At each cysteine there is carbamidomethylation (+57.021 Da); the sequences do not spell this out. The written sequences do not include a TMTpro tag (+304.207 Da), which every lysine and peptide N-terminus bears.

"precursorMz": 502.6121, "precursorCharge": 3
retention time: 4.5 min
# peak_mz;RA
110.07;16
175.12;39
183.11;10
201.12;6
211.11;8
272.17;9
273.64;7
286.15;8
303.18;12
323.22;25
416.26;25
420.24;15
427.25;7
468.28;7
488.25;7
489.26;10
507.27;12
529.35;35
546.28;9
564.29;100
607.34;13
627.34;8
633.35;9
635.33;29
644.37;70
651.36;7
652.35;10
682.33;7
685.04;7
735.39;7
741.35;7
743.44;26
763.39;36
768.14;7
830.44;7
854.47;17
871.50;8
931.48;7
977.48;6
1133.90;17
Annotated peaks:
y1 +R: 175.12
y2 +Q: 303.18
y3 +L: 416.26
y4 +L: 529.35
y5 +D: 644.37
y6 +V: 743.44
y7 +Q: 871.50
b1 +D: 420.24
b2 +S: 507.27
b3 +G: 564.29
b4 +A: 635.33
b5 +Q: 763.39
b7 +VD: 977.48
y2-NH3: 286.15
y5-NH3: 627.34
y7-NH3: 854.47
y7-H2O^2: 427.25
b2-H2O: 489.26
b3-H2O: 546.28
a4: 607.34
a5: 735.39
Top hit: DSGAQVDLLQR
Certainty: 0.99
Runners-up: n/a
Modified residues: only the fixed ones | Chemical formula: C57[13C]7H109N17[15N]2O22 | Theoretical neutral mass: 1504.8170 Da | Mass error: -1.7 ppm | Share of listed intensity explained: 73% | Measured neutral mass: 1504.814 Da | Order not shown by the fragments: none

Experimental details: This sample is of Homo sapiens origin. Experimental condition: run type: fraction series; material: spinal cord tissue; extract: high-pH reversed-phase peptide fraction; fraction: 55. The protein sample was treated with trypsin for digestion. Peptides were fragmented with HCD and the spectra were recorded on Orbitrap Astral.